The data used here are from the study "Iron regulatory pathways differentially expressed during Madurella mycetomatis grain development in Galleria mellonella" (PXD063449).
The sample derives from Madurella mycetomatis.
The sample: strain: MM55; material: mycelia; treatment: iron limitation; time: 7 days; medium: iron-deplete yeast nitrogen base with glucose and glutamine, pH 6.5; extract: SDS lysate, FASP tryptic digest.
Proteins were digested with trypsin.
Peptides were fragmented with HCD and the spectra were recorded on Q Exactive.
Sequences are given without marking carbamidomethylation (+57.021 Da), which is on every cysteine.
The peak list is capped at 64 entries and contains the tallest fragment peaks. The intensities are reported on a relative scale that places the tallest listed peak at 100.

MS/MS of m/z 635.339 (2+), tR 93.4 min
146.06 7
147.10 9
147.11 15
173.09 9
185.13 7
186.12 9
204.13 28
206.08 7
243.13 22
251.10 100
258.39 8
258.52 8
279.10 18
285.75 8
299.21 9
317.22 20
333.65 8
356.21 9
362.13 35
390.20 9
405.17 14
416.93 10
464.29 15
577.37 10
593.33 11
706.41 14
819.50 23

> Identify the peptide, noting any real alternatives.
DYTALLEFLGK (confidence 99%)

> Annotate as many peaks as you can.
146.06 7 unassigned
147.10 9 unassigned
147.11 15 y1
173.09 9 int TA
185.13 7 int AL
186.12 9 y2-H2O
204.13 28 y2
206.08 7 unassigned
243.13 22 int LE
251.10 100 a2
258.39 8 unassigned
258.52 8 unassigned
279.10 18 b2
285.75 8 unassigned
299.21 9 y3-H2O
317.22 20 y3
333.65 8 unassigned
356.21 9 unassigned
362.13 35 b3-H2O
390.20 9 int LEF
405.17 14 unassigned
416.93 10 unassigned
464.29 15 y4
577.37 10 unassigned
593.33 11 y5
706.41 14 y6
819.50 23 y7